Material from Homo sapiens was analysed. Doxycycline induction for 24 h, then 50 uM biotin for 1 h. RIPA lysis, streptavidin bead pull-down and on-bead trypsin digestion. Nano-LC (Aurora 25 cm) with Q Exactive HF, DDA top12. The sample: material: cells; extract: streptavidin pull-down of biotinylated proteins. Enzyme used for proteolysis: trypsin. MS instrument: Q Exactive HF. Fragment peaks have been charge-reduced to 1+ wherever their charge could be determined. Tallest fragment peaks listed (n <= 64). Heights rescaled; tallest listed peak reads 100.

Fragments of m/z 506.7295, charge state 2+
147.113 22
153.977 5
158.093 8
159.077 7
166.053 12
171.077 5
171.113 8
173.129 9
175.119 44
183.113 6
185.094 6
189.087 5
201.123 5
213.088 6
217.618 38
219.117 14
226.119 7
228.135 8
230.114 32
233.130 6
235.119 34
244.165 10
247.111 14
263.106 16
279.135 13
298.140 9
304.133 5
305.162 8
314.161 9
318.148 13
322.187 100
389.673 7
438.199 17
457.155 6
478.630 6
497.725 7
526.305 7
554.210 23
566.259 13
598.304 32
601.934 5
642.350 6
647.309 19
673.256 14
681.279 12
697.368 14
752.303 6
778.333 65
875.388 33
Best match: HPPDEDFR, confident
Modified residues: none
Error: +3.4 ppm
Matched intensity: 53%
Organism: Homo sapiens
Matched peaks: 158.093 (y1-NH3); 175.119 (y1); 185.094 (int. PD-CO); 213.088 (int. PD); 235.119 (b2); 305.162 (y2-NH3); 314.161 (b3-H2O); 322.187 (y2); 389.673 (y6++); 438.199 (y7++); 457.155 (int. PDED); 497.725 (p-H2O++); 554.210 (int. PPDED); 566.259 (y4); 673.256 (b6-H2O); 681.279 (y5); 778.333 (y6); 875.388 (y7)